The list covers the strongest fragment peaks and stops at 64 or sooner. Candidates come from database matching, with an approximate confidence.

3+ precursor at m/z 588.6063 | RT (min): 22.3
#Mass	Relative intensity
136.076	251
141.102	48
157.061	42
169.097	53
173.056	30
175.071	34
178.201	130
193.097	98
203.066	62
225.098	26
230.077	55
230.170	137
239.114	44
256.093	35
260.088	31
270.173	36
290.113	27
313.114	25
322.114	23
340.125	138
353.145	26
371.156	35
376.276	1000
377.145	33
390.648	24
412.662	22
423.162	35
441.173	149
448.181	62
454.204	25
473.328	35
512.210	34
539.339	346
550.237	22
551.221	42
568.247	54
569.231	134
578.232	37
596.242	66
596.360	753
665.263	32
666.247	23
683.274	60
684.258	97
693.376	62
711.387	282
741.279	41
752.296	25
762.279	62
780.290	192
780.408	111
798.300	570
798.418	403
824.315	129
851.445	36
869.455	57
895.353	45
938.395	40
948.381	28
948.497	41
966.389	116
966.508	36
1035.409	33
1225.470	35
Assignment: GGDGATHSDPASDGYK[+229.1629]
ID confidence: almost certain, 99%
PTMs: a TMT 6/10/11-plex tag on K16
Formula: C70[13C]4H111N20[15N]O29
Precursor error: +0.5 ppm
Matched intensity: 83%
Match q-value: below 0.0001
From protein: Ensconsin (Map7, O88735)
Position in protein: 13-28
Species: Mus musculus
Measured neutral mass: 1762.797 Da
Residues whose order the peaks leave open: G1-D3, G4-H7
Fragment assignments: y1+ 376.276 | y2+ 539.339 | y2++ 270.173 | y3+ 596.360 | y4+ 711.387 | y5+ 798.418 | y6+ 869.455 | y7+ 966.508 | b3+ 230.077 | b7+ 596.242 | b8+ 683.274 | b9+ 798.300 | b10+ 895.353 | b10++ 448.181 | b11+ 966.389 | b14+ 1225.470 | y4-H2O+ 693.376 | y5-H2O+ 780.408 | y6-H2O+ 851.445 | y7-H2O+ 948.497 | b5-H2O+ 340.125 | b6-H2O+ 441.173 | b7-H2O+ 578.232 | b8-H2O+ 665.263 | b9-H2O+ 780.290 | b9-H2O++ 390.648 | b11-H2O+ 948.381 | b12-H2O+ 1035.409 | a7+ 568.247 | a11+ 938.395 | internal-PA-CO 141.102 | internal-PA 169.097 | internal-GD 173.056 | internal-SD-CO 175.071 | internal-SD 203.066 | internal-HS 225.098 | internal-TH 239.114 | internal-SDG 260.088 | internal-SDPA 371.156 | Y immonium 136.076 | cleaved tag 230.170

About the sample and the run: Sample species: Mus musculus. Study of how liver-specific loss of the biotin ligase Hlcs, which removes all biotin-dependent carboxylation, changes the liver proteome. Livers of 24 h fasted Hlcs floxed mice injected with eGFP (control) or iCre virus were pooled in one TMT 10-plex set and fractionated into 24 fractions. Proteolysis was carried out with trypsin. Instrument: Orbitrap Fusion Lumos, HCD.